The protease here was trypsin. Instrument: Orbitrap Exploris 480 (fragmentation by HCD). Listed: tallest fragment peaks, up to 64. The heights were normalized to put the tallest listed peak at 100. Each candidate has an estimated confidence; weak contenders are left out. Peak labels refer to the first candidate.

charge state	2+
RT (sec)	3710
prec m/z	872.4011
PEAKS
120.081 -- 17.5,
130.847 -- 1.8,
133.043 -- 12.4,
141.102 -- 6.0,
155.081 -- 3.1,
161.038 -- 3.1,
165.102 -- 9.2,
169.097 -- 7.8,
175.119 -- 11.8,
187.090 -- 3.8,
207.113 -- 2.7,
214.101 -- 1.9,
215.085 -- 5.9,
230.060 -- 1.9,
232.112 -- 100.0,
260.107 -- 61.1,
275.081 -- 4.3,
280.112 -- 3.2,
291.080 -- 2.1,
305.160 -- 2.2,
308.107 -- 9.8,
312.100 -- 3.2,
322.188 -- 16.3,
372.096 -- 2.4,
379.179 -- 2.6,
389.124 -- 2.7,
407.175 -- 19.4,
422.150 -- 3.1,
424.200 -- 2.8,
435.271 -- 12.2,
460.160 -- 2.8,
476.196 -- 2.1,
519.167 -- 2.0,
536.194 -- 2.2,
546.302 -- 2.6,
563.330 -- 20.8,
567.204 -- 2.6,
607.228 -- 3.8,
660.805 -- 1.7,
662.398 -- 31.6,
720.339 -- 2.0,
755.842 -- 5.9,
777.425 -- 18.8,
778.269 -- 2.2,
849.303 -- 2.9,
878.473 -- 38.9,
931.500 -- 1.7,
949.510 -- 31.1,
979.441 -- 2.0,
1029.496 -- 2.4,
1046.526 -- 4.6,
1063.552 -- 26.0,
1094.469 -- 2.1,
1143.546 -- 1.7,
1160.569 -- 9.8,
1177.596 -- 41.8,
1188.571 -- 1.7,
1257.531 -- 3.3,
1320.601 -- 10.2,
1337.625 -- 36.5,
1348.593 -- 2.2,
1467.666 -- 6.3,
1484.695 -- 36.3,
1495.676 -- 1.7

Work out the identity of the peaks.
mz,ion
175.119,y1+
322.188,y2+
435.271,y3+
563.330,y4+
662.398,y5+
777.425,y6+
878.473,y7+
949.510,y8+
1063.552,y9+
1177.596,y10+
1337.625,y11+
1484.695,y12+
260.107,b2+
407.175,b3+
567.204,b4+
305.160,y2-NH3+
546.302,y4-NH3+
931.500,y8-H2O+
1046.526,y9-NH3+
1160.569,y10-NH3+
1320.601,y11-NH3+
660.805,y11-NH3++
1467.666,y12-NH3+
778.269,b6-NH3+
849.303,b7-NH3+
133.043,a1+
232.112,a2+
379.179,a3+
275.081,int C[+57.0215]N
280.112,int FC[+57.0215]-CO
308.107,int FC[+57.0215]
389.124,int C[+57.0215]NN
422.150,int FC[+57.0215]N
460.160,int C[+57.0215]NNA
536.194,int FC[+57.0215]NN
120.081,Imm-F

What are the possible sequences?
C[+57.0215]VFC[+57.0215]NNATDVQIFR - 99%

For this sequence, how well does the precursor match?
With a calculated m/z of 872.4007, the error comes to +0.5 ppm.

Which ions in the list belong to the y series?
y1, y2, y3, y4, y5, y6, y7, y8, y9, y10, y11 and y12.

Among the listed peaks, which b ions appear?
b2, b3 and b4.